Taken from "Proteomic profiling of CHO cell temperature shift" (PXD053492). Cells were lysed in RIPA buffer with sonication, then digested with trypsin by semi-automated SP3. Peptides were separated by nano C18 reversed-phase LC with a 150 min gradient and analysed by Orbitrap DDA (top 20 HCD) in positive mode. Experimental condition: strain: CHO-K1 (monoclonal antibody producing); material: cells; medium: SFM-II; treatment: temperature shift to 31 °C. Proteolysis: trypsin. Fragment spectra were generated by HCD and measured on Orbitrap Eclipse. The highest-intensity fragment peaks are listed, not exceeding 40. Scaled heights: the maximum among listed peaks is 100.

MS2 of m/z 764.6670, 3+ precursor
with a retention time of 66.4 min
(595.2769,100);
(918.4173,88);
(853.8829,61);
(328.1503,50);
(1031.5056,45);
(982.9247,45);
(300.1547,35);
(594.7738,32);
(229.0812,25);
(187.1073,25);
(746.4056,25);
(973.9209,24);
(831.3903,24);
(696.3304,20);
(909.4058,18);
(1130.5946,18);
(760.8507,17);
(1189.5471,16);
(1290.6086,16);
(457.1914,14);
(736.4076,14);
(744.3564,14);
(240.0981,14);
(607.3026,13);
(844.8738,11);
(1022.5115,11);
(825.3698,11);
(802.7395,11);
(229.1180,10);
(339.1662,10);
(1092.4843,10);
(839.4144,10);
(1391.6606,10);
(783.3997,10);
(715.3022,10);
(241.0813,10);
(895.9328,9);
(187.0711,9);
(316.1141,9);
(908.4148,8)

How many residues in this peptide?
The peptide is 22 residues long.

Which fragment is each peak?
607.30 -> y7+, 744.36 -> y8+ +H, 831.39 -> y9+ +S, 918.42 -> y10+ +S, 1031.51 -> y11+ +L, 1290.61 -> y13+ +C[+57.0215]V, 1391.66 -> y14+ +T, 696.33 -> y14++, 760.85 -> y15++ +E, 825.37 -> y16++ +E, 853.88 -> y17++ +G, 982.92 -> y19++ +EE, 229.08 -> b2+ +[+42.0106]-AD, 328.15 -> b3+ +V, 457.19 -> b4+ +E, 844.87 -> y17-H2O++, 909.41 -> y18-H2O++, 973.92 -> y19-H2O++, 300.15 -> a3+, 187.07 -> internal EG, 229.12 -> internal VE, 316.11 -> internal EEG

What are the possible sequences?
[+42.0106]-ADVEEGEETC[+57.0215]VLSSHSGTAGSK, probability 0.99

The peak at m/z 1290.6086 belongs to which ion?
It is y13+ at m/z 1290.6086: the last 13 residues (CVLSSHSGTAGSK), charge 1+.